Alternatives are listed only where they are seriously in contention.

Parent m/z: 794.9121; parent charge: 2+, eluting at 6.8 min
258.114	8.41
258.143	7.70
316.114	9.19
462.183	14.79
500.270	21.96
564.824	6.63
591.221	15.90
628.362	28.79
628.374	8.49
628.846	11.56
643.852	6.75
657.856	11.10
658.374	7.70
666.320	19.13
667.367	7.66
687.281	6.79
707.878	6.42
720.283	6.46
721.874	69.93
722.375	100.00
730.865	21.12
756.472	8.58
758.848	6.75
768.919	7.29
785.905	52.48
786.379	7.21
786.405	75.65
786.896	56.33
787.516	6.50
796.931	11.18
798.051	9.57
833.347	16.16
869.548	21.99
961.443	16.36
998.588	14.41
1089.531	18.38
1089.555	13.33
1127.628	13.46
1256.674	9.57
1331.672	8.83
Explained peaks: 722.375 [b12(2+) isotope], 786.405 [precursor-NH3(2+)], 721.874 [b12(2+)], 785.905 [precursor-H2O(2+)], 628.362 [b5], 869.548 [b7], 500.270 [b4], 730.865 [y12(2+)], 1089.531 [y9], 961.443 [y8], 833.347 [y7], 591.221 [y5], 462.183 [y4], 998.588 [b8], 1127.628 [b9], 628.846 [b10(2+)], 1256.674 [b10], 316.114 [y3-NH3], 1331.672 [y11], 756.472 [b6], 258.143 [b2]
Peptide matches:
* KEIEKKLEEEGEQ, 99%
Calculated mass: 1587.7992 Da
Error: +6.6 ppm
Share of listed intensity explained: 72%
Protein: Sterol carrier protein 2 (Scp2, P32020)
Organism: Mus musculus
Precursor neutral mass: 1587.810 Da
Residues whose order the peaks leave open: I3-E4, G11-E12

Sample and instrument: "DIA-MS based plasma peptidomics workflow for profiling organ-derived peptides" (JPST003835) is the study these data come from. Source species: Mus musculus. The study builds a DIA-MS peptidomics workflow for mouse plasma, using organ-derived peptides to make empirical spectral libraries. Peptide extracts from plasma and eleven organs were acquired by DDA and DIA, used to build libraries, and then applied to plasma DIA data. Sample conditions: material: liver; extract: endogenous peptide extract. Digestion: none; peptides measured without protease treatment. The mass spectrometer was timsTOF HT.